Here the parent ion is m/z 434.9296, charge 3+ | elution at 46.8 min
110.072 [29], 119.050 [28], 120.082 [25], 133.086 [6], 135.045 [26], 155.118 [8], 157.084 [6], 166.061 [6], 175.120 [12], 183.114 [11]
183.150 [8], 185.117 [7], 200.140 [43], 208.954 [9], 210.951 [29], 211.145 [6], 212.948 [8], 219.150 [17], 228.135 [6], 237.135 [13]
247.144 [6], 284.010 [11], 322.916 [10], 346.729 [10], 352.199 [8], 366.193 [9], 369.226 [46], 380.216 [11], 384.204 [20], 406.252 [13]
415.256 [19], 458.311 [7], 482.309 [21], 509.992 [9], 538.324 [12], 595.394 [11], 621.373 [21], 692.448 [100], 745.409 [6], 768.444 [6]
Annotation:
- y6, 692.448
- y3, 369.226
- a2, 200.140
- Imm-H, 110.072
- Imm-F, 120.082
- y4, 482.309
- int(FVH), 384.204
- y7++, 415.256
- int(FV-CO), 219.150
- int(VH), 237.135
- y1, 175.120
- y9++, 538.324
- y5, 595.394
- y6++, 346.729
- y3-NH3, 352.199
- int(PL-CO), 183.150
- y3++, 185.117
- int(FV), 247.144
- int(PL), 211.145
- b2, 228.135
Best hit: NLFVHPLLPPR (99%)
PTMs: none
Formula: C63H99N17O13
Error: +4.7 ppm
Backbone bonds with an ion: 7 of 10
Stretches of unproven order: N1-L2, F3-V4

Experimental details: Taxonomy: Homo sapiens. Fragmentation = HCD.